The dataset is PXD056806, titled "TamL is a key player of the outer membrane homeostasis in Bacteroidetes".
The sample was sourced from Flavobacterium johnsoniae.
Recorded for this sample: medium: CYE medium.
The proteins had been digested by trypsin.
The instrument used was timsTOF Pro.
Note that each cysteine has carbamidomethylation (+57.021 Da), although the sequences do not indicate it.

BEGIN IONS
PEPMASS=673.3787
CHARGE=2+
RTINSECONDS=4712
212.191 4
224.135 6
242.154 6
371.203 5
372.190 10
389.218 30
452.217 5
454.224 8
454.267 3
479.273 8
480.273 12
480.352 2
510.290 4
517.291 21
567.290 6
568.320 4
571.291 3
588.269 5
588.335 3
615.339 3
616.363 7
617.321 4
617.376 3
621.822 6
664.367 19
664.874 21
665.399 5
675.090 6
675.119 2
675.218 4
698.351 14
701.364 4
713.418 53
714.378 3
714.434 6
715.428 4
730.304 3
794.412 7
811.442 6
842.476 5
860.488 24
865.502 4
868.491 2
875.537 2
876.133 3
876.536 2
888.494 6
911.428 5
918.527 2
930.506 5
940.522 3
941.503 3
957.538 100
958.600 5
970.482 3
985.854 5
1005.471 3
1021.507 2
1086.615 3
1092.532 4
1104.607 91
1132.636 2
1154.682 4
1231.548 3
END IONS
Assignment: QLFPFPVEQIK (99%)
Modifications: none
Monoisotopic mass: 1344.7442 Da
Precursor mass error: -1.0 ppm
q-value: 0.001
Order not shown by the fragments: Q1-L2, V7-K11
Fragment ions:
371.20	b3-H2O+
372.19	b3-NH3+
389.22	b3+
479.27	y8++
616.36	y5+
664.37	precursor-H2O++
664.87	precursor-H2O++ 13C
698.35	int PFPVEQ
713.42	y6+
811.44	b7-H2O+
842.48	y7-H2O+
860.49	y7+
957.54	y8+
1104.61	y9+